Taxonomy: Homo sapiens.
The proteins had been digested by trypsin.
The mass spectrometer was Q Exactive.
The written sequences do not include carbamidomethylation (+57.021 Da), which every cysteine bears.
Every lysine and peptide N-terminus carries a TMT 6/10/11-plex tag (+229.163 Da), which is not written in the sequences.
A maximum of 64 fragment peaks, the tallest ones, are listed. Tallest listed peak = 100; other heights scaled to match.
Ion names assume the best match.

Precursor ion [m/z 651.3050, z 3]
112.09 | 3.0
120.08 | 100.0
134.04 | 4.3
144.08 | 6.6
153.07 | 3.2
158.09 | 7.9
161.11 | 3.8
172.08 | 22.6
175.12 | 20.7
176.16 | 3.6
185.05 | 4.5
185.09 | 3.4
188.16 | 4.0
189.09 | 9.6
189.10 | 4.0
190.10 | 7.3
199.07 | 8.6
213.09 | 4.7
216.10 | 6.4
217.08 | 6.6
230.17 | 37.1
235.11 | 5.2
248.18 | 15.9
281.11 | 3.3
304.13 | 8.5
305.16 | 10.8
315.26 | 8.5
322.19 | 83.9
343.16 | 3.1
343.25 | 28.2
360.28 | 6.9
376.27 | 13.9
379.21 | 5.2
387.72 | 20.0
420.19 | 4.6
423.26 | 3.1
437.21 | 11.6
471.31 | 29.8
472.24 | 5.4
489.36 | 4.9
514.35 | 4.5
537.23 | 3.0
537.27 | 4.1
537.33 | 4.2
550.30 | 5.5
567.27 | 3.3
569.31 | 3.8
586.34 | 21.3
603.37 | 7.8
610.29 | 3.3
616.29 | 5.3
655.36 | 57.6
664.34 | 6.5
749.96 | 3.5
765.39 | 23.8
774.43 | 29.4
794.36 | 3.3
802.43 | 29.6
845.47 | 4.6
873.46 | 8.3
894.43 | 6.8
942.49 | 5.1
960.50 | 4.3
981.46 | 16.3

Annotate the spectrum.
120.08 F immonium, 322.19 y2, 655.36 b4-H3PO4, 230.17 tag ion, 471.31 b2, 802.43 b5-H3PO4, 343.25 b1, 765.39 y6, 586.34 b3, 175.12 y1, 981.46 y8, 437.21 y3, 305.16 y2-NH3, 189.09 internal SE-CO, 199.07 internal SE-H2O, 315.26 a1, 873.46 b6-H3PO4, 158.09 y1-NH3, 894.43 y7, 217.08 internal SE, 664.34 y5, 216.10 internal TN, 550.30 y4, 420.19 y3-NH3, 960.50 b7-H3PO4, 569.31 b3-NH3, 343.16 internal NLD, 112.09 R-NH3 immonium

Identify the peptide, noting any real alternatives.
LQDS[+79.9663]FASETNLDFR
Probability: 99%

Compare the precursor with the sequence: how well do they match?
The computed m/z is 651.3049; the error is therefore +0.2 ppm.

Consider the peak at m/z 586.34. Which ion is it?
m/z 586.34 is assigned as b3, that is, the first 3 residues (LQD), charge 1+.